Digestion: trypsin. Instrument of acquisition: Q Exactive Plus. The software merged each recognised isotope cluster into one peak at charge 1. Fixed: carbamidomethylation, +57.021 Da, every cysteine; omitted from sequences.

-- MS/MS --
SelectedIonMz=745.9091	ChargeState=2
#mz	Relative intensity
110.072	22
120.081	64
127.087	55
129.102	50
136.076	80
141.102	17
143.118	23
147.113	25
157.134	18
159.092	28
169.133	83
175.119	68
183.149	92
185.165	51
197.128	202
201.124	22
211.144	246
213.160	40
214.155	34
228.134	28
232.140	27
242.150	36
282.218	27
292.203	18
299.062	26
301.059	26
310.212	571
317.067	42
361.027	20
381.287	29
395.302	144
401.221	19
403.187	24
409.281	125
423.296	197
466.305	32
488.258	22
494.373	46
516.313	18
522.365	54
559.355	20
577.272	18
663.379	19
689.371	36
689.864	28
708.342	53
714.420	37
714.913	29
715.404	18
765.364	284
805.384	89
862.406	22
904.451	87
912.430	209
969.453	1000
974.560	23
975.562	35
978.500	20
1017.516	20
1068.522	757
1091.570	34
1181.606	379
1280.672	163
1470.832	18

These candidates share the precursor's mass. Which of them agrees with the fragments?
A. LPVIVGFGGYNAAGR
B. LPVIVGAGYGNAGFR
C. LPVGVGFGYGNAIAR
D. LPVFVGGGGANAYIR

Candidate A, LPVIVGFGGYNAAGR.

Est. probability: 0.99
Explained peaks:
| m/z | ion |
|---|---|
| 175.119 | y1 |
| 232.140 | y2 |
| 488.258 | y5 |
| 708.342 | y7 |
| 765.364 | y8 |
| 912.430 | y9 |
| 969.453 | y10 |
| 1068.522 | y11 |
| 1181.606 | y12 |
| 1280.672 | y13 |
| 689.371 | y14^2 |
| 211.144 | b2 |
| 310.212 | b3 |
| 423.296 | b4 |
| 522.365 | b5 |
| 292.203 | b3-H2O |
| 183.149 | a2 |
| 282.218 | a3 |
| 395.302 | a4 |
| 494.373 | a5 |
| 169.133 | internal PV-CO |
| 185.165 | internal VI-CO |
| 197.128 | internal PV |
| 213.160 | internal VI |
| 409.281 | internal PVIV |
| 466.305 | internal PVIVG |
| 120.081 | Imm-F |
| 136.076 | Imm-Y |